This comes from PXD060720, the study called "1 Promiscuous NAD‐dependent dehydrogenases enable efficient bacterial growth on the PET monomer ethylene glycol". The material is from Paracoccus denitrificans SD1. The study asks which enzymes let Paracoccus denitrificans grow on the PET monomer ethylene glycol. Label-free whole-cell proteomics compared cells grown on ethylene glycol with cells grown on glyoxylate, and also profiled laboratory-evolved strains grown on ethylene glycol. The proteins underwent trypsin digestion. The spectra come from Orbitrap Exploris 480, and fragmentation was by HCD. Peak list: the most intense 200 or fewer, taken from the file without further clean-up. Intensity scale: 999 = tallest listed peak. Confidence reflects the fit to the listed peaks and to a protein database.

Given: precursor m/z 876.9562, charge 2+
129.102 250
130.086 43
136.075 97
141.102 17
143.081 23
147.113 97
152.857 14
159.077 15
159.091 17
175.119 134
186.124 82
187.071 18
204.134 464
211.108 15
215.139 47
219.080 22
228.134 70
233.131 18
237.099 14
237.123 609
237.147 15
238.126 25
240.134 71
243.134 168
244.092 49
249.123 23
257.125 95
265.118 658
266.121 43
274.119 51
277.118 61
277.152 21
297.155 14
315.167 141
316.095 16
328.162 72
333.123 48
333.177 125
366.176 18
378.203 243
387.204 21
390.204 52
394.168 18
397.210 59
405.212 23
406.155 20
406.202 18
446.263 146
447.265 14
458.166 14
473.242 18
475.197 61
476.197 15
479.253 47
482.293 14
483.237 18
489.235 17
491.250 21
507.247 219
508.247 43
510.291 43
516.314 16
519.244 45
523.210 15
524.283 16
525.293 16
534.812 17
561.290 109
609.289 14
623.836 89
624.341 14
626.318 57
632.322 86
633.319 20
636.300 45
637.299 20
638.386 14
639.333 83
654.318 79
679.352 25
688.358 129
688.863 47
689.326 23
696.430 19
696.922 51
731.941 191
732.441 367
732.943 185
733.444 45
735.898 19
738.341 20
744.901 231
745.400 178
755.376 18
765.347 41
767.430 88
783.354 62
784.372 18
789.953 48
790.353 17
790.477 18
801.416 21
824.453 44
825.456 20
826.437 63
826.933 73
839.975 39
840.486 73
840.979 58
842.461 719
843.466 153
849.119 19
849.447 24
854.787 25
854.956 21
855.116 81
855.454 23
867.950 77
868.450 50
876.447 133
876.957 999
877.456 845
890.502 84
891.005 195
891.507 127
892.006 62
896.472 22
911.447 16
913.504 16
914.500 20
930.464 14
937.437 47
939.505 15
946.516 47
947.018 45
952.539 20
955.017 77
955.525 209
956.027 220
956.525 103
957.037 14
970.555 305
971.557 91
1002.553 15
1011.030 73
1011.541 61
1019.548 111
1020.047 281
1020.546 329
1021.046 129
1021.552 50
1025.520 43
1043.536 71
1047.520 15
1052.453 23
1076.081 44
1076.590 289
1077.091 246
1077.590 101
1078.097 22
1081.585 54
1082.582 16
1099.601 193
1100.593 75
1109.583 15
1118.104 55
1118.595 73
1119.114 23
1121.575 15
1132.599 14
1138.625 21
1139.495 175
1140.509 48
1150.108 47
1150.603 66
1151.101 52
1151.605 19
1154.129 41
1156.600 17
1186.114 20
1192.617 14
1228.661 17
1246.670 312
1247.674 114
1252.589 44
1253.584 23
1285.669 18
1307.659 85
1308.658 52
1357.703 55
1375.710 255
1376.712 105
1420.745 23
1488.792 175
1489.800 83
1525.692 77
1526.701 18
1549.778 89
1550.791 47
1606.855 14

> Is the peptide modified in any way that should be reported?
No, none to report.

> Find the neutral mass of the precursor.
The m/z less the proton mass (1.00728), all multiplied by 2, is 1751.898 Da.

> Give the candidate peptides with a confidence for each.
TYLEFEKPLADLEGK - near certain, 99%

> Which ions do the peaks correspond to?
parent^2+ 876.96 | parent^2+ M+1 877.46 | y8 842.46 | b2 265.12 | a2 237.12 | y2 204.13 | y11 1246.67 | y9 970.56 | y12 1375.71 | y1-H2O 129.10 | b3 378.20 | y13^2+ 744.90 | b4 507.25 | y10 1099.60 | y13^2+ M+1 745.40 | y13 1488.79 | internal LE 243.13 | y8 M+1 843.47 | y4 446.26 | y3-H2O 315.17 | y12^2+ 688.36 | y3 333.18 | y11 M+1 1247.67 | y5 561.29 | y12 M+1 1376.71 | imm Y 136.08 | y1 147.11 | y9 M+1 971.56 | y11^2+ 623.84 | b13 1549.78 | y6 632.32 | b11 1307.66 | internal PLADLE 639.33 | y13 M+1 1489.80 | y2-H2O 186.12 | b5 654.32 | parent-H2O^2+ 867.95 | y14^2+ M+1 826.93 | y14^2+ 826.44 | b6 783.35 | internal EF 277.12 | internal PLAD 397.21 | a5 626.32 | y12-H2O 1357.70 | y10-H2O 1081.59 | internal LEF 390.20 | b11 M+1 1308.66 | parent-H2O^2+ M+1 868.45 | y12^2+ M+1 688.86 | a4 479.25 | internal LE-CO 215.14 | b13 M+1 1550.79 | b5-H2O 636.30 | internal LEFE 519.24 | y8-H2O 824.45 | b4 M+1 508.25 | y1-NH3 130.09 | internal PLADL 510.29 | b2 M+1 266.12 | b6-H2O 765.35 | y12-H2O^2+ 679.35 | a2 M+1 238.13 | internal EF-CO 249.12 | internal FEK 405.21 | b12 1420.75 | internal FEK-H2O 387.20 | internal YL 277.15 | y9-H2O 952.54 | b5-H2O M+1 637.30 | y8-H2O M+1 825.46 | y13-H2O^2+ 735.90 | internal AD 187.07 | y11-H2O 1228.66 | b4-H2O 489.24 | y10-H2O M+1 1082.58 | b7 911.45 | internal AD-CO 159.08 | b9 1121.58 | b10 1192.62 | y4 M+1 447.27 | y11^2+ M+1 624.34
Likely co-fragmented peptide: AANAM(+15.99)LEETTDAPILIGRPEVIER, charge 3, m/z 875.79; its peaks: b2 143.08 | y1 175.12 | b3 257.13 | b4 328.16 | b5 475.20 | y4 516.31 | y8 955.53